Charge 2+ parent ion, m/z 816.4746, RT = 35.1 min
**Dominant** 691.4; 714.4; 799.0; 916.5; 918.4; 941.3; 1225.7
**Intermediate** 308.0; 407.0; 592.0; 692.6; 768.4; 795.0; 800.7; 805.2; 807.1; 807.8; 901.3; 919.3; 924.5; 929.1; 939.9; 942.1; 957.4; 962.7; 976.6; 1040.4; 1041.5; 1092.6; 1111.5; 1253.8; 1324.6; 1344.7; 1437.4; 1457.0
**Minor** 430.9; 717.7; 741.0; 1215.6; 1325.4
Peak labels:
y6 714.4
y8 941.3
y9 1040.4
y10 1111.5
y11 1225.7
y12 1324.6
b3 308.0
b4 407.0
b6 592.0
b7 691.4
b8 805.2
b9 918.4
b12 1215.6
b13 1344.7
y8-NH3 924.5
b9-NH3 901.3
prec-H2O^2 807.1
b7+i 692.6
b9+i 919.3
y8+i 942.1
y9+i 1041.5
Likeliest peptide: GHLVNAVNIPLSELR
Confidence in the match: confident
Modifications: none
Error: +11.7 ppm
Intensity explained: 58%
Backbone bonds with an ion: 9 of 14
Species: Trichococcus patagoniensis
Measured neutral mass: 1630.935 Da

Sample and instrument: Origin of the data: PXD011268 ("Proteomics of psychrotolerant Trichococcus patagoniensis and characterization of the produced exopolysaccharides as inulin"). Sample: Trichococcus patagoniensis. Sample conditions: strain: DSM 18806T; material: cells; treatment: growth at 0 °C; extract: French press lysate, in-gel tryptic digest; fraction: gel slice b. Proteins were digested with trypsin. The mass spectrometer used was LTQ Orbitrap, with CID as the fragmentation method. Fragment m/z values are accurate only to about 0.5.